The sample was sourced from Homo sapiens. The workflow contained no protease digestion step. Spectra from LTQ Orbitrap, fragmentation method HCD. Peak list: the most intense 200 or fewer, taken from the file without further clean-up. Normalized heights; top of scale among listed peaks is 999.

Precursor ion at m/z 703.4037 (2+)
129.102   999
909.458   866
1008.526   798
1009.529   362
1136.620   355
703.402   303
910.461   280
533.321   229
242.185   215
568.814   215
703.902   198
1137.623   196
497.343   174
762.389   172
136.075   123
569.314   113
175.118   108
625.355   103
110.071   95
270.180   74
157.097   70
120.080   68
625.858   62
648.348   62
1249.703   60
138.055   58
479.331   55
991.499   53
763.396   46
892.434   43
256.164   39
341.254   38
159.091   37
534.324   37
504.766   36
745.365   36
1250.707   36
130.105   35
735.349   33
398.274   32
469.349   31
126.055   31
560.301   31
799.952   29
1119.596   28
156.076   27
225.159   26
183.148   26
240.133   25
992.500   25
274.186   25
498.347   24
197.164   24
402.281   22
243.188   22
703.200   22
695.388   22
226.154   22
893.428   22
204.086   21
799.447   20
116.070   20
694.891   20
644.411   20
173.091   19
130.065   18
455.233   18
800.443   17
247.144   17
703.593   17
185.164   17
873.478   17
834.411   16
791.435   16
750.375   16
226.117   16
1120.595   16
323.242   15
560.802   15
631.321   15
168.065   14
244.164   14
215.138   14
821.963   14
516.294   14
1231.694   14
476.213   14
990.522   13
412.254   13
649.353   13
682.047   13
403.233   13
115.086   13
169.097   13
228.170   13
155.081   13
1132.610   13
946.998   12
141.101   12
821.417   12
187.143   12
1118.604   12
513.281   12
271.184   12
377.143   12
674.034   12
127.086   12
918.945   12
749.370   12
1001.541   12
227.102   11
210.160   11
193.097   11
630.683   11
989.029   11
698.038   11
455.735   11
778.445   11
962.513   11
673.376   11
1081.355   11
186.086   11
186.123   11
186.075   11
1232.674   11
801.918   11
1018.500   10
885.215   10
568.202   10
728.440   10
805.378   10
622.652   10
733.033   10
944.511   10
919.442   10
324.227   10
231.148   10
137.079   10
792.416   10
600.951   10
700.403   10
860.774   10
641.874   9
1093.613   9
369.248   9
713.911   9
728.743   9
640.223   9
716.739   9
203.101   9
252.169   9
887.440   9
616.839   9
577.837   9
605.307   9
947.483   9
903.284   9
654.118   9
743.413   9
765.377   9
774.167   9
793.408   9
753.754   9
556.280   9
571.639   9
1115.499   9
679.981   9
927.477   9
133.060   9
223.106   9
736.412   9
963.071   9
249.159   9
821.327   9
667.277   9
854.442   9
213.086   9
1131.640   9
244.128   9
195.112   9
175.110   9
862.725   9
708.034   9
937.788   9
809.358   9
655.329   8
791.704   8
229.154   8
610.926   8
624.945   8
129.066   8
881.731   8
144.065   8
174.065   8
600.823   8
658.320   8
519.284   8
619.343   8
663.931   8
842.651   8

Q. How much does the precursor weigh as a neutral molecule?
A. Using (m/z − 1.00728) × 2, the mass is 1404.793 Da.

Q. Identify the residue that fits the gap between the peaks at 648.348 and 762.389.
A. Gap of 114.041 observed, consistent with residue mass 114.043 for asparagine (N).

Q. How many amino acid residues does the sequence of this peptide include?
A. Residues: 12.

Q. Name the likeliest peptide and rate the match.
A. GVIKVFNDMKVR
Match confidence: 0.99
Not ruled out: none

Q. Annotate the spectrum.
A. imm. F 120.080, a2 129.102, a2 isotope 130.105, b2 157.097, y1 175.118, int(KV) 228.170, a3 242.185, a3 isotope 243.188, int(VF) 247.144, b3-H2O 252.169, b3 270.180, b3 isotope 271.184, y2 274.186, int(VIK) 341.254, int(FND) 377.143, b4 398.274, y3 402.281, y7++ 455.233, y7++ isotope 455.735, a5 469.349, int(VFND) 476.213, b5-H2O 479.331, b5 497.343, b5 isotope 498.347, y8++ 504.766, y4-NH3 516.294, y4 533.321, y4 isotope 534.324, y9-NH3++ 560.301, y9-NH3++ isotope 560.802, y9++ 568.814, y9++ isotope 569.314, y10-NH3++ 616.839, y10++ 625.355, y10++ isotope 625.858, y5-NH3 631.321, b6 644.411, y5 648.348, y5 isotope 649.353, prec-NH3++ 694.891, prec-NH3++ isotope 695.388, prec++ 703.402, prec++ isotope 703.902, y6-NH3 745.365, y6 762.389, y6 isotope 763.396, b8 873.478, y7-NH3 892.434, y7 909.458, y7 isotope 910.461, y8-H2O 990.522, y8-NH3 991.499, y8-NH3 isotope 992.500, y8 1008.526, y8 isotope 1009.529, y9-H2O 1118.604, y9-NH3 1119.596, y9-NH3 isotope 1120.595, b10 1132.610, y9 1136.620, y9 isotope 1137.623, y10-NH3 1232.674, y10 1249.703, y10 isotope 1250.707

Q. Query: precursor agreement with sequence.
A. The error is +1.2 ppm relative to the theoretical m/z of 703.4028.

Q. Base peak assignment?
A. The peak at m/z 129.102 is the ion a2, which here means the first 2 residues (GV), charge 1+, minus CO.

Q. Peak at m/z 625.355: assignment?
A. It is y10++ at m/z 625.355: the last 10 residues (IKVFNDMKVR), charge 2+.

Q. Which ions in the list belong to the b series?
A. b2, b3, b4, b5, b6, b8 and b10.